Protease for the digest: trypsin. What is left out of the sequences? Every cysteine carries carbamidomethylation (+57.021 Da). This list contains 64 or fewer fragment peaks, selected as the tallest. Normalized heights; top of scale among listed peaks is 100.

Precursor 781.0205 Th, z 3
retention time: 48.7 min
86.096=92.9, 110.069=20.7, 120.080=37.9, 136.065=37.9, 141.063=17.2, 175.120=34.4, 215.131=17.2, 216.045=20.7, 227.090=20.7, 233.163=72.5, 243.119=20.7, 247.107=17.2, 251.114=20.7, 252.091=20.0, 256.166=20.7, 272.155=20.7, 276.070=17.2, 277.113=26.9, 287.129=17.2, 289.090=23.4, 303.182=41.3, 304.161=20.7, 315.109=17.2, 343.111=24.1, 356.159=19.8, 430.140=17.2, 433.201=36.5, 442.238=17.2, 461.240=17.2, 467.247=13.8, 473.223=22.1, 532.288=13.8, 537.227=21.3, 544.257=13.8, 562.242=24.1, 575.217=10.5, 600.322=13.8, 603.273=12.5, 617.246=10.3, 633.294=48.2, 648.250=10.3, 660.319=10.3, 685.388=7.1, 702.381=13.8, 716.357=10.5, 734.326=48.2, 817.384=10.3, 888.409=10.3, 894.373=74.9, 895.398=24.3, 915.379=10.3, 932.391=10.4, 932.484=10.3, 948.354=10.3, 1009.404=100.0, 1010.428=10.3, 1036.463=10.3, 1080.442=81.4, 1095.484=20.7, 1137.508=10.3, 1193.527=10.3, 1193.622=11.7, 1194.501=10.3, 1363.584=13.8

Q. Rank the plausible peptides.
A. LFEAASQCAGLLADCTAEEER, 0.99

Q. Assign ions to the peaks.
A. 175.120 is y1+, 304.161 is y2+, 433.201 is y3+, 562.242 is y4+, 633.294 is y5+, 734.326 is y6+, 894.373 is y7+, 1009.404 is y8+, 1080.442 is y9+, 1193.527 is y10+, 1363.584 is y12+, 461.240 is b4+, 532.288 is b5+, 287.129 is y2-NH3+, 544.257 is y4-H2O+, 932.391 is y17-NH3++, 233.163 is a2+, 276.070 is internal DC, 86.096 is immonium L/I, 120.080 is immonium F